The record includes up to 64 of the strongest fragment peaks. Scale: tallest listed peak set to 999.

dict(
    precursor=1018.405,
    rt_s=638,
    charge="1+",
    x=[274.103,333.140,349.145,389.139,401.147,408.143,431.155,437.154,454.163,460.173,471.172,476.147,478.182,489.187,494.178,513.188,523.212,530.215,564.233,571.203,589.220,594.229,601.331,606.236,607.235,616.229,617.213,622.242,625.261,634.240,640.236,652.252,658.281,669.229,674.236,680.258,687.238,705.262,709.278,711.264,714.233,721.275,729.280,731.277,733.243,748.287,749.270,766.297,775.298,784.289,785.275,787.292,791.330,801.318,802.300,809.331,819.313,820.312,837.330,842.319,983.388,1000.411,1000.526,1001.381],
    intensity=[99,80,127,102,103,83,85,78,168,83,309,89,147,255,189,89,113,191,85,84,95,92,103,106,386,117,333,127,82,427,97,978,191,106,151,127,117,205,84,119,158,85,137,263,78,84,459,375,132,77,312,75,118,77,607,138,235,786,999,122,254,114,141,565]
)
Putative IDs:
#1 GTDSQYNAY	99%
Formula: C43H59N11O18
Explained intensity: 52%
Bonds covered: 6 of 8
Protein: Methylsterol monooxygenase 1 (MSMO1, Q15800)
Protein positions: 273-281
Protein's organism: Homo sapiens
Neutral mass: 1017.398 Da
Peaks accounted for: 274.103 (b3) | 349.145 (y3-18) | 471.172 (b5-18) | 489.187 (b5) | 494.178 (int DSQY) | 513.188 (y4-17) | 530.215 (y4) | 634.240 (b6-18) | 652.252 (b6) | 658.281 (y5) | 748.287 (b7-18) | 749.270 (b7-17) | 766.297 (b7) | 809.331 (a8) | 819.313 (b8-18) | 820.312 (b8-17) | 837.330 (b8) | 842.319 (y7-18) | 1000.411 (prec-18) | 1001.381 (prec-17)

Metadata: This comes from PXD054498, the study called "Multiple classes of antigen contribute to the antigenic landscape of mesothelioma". The analysed material came from Homo sapiens. The sample: material: pleural effusion cells; clinical group: epithelioid malignant pleural mesothelioma; extract: HLA class I peptides (W6/32 immunoprecipitation). The peptides under study were measured in the absence of a protease digestion step. Mass spectrometer used: Bruker Daltonics timsTOF series.